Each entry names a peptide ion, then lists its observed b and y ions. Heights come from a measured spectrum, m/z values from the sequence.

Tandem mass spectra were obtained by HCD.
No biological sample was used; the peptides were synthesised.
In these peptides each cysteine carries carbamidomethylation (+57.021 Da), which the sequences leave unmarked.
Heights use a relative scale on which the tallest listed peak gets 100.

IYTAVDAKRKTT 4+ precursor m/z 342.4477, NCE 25
[
#1 495.2906 : 100% = y9^2
#2 410.2378 : 75% = y7^2
#3 545.8144 : 65% = y10^2
#4 459.7720 : 57% = y8^2
#5 352.7243 : 38% = y6^2
#6 277.1547 : 13% = b2
#7 235.4853 : 11% = y6^3
#8 378.2024 : 11% = b3
#9 819.4683 : 10% = y7
#10 418.5665 : 8% = y11^3
#11 364.2120 : 7% = y10^3
#12 704.4413 : 6% = y6
#13 449.2395 : 5% = b4
#14 633.4042 : 5% = y5
#15 317.2057 : 4% = y5^2
#16 505.3093 : 4% = y4
#17 306.8504 : 3% = y8^3
#18 120.0655 : 2% = y1
#19 221.1132 : 2% = y2
#20 918.5367 : 2% = y8
]

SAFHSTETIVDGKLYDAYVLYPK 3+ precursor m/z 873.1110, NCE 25
[
#1 244.1656 : 100% = y2
#2 1088.0646 : 100% = y19^2
#3 715.3900 : 67% = y12^2
#4 743.8804 : 67% = b14^2
#5 1131.5721 : 67% = y9
#6 1188.5531 : 67% = b11
#7 1244.6561 : 67% = y10
]

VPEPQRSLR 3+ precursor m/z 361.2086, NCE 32
[
#1 378.7274 : 100% = y6^2
#2 491.7751 : 54% = y8^2
#3 443.2487 : 23% = y7^2
#4 175.1190 : 11% = y1
#5 375.2350 : 4% = y3
#6 756.4475 : 3% = y6
#7 197.1284 : 2% = b2
#8 330.2010 : 2% = y5^2
#9 288.2030 : 1% = y2
]

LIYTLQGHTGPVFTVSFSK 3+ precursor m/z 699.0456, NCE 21
[
#1 934.9807 : 100% = y17^2
#2 227.1754 : 25% = b2
#3 853.4490 : 18% = y16^2
#4 746.3832 : 9% = y14^2
#5 802.9252 : 9% = y15^2
#6 682.3539 : 5% = y13^2
#7 991.5227 : 4% = y18^2
#8 390.2387 : 3% = b3
#9 815.4298 : 3% = y7
#10 491.2864 : 2% = b4
#11 640.8535 : 2% = b12^2
#12 668.3614 : 2% = y6
#13 468.2453 : 1% = y4
#14 506.2791 : 1% = y9^2
#15 1011.5510 : 1% = y9
]

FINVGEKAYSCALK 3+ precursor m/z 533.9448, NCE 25
[
#1 670.3373 : 100% = y12^2
#2 563.7817 : 17% = y10^2
#3 726.8794 : 16% = y13^2
#4 261.1598 : 10% = b2
#5 613.3159 : 10% = y11^2
#6 375.2027 : 5% = b3
#7 812.3971 : 4% = y7
#8 741.3600 : 3% = y6
#9 578.2966 : 2% = y5
#10 1126.5562 : 2% = y10
#11 147.1128 : 1% = y1
#12 474.2711 : 1% = b4
#13 940.4921 : 1% = y8
]

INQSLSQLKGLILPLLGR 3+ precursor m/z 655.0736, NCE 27
[
#1 555.3613 : 100% = y5
#2 868.5433 : 90% = y16^2
#3 804.5140 : 81% = y15^2
#4 925.5648 : 66% = y17^2
#5 704.4559 : 37% = y13^2
#6 668.4454 : 33% = y6
#7 228.1343 : 26% = b2
#8 760.9980 : 25% = y14^2
#9 278.1843 : 24% = y5^2
#10 781.5294 : 21% = y7
#11 951.6349 : 17% = y9
#12 591.8457 : 12% = b11^2
#13 356.1928 : 11% = b3
#14 648.3877 : 11% = b12^2
#15 334.7263 : 10% = y6^2
#16 1182.6841 : 10% = b11
#17 443.2249 : 7% = b4
#18 1295.7682 : 7% = b12
#19 535.3036 : 6% = b10^2
#20 540.3686 : 5% = y10^2
#21 660.9399 : 4% = y12^2
#22 1069.6000 : 4% = b10
#23 1079.7300 : 4% = y10
#24 345.2245 : 3% = y3
#25 458.3085 : 3% = y4
#26 556.3090 : 3% = b5
#27 596.9106 : 3% = y11^2
#28 771.3995 : 3% = b7
#29 884.4836 : 3% = b8
#30 894.6135 : 3% = y8
#31 1408.8522 : 3% = b13
#32 232.1404 : 2% = y2
#33 175.1190 : 1% = y1
#34 1192.8140 : 1% = y11
]